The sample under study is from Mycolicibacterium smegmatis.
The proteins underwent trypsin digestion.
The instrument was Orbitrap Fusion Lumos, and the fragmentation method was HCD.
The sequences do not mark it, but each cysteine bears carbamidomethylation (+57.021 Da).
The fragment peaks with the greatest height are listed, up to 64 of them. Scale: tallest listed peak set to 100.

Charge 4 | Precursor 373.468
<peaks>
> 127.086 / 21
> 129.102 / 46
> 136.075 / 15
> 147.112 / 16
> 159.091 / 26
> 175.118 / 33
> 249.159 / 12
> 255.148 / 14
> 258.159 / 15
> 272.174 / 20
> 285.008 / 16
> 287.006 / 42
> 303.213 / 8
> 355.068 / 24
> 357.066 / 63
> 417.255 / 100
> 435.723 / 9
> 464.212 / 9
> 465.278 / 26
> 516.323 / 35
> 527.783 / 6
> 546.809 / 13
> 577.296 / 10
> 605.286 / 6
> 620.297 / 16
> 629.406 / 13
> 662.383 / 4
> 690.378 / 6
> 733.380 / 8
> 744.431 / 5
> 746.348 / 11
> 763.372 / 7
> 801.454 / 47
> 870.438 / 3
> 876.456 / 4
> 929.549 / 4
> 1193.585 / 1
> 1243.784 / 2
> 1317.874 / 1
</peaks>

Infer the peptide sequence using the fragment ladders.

Precursor neutral mass is 1489.843 Da (m/z 373.468, charge state 4+).

The y ladder begins at 19.018 (water plus a proton) and is read from the C-terminus:
y1 175.118: +156.100 = R
y2 303.213: +128.095 = K
y? 417.255: +114.042 = perhaps N, or G + G
y? 516.323: +99.068 = V
y? 629.406: +113.083 = L/I
y? 744.431: +115.025 = D
y? 801.454: +57.023 = G
y? 929.549: +128.095 = K
Intact peptide (MH+) less the final y ion: 561.30 = an open gap

Reading, N- to C-terminus: <561.30>KGDLV<114.042>KR (unresolved stretches are given as masses). Leu and Ile weigh the same, so both are written L.

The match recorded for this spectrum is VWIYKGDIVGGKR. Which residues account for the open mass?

561.30 = VWIY (calculated 561.295)
114.042 = GG (calculated 114.043)
Its calculated mass is 1489.841 Da, and the precursor gives 1489.843.

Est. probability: 99%
Assigned peaks: 417.255 is y4 | 801.454 is y8 | 516.323 is y5 | 175.118 is y1 | 159.091 is imm(W) | 465.278 is y9^2 | 258.159 is a2 | 136.075 is imm(Y) | 546.809 is y10^2 | 629.406 is y6 | 464.212 is int. YKGD | 303.213 is y2 | 744.431 is y7 | 929.549 is y9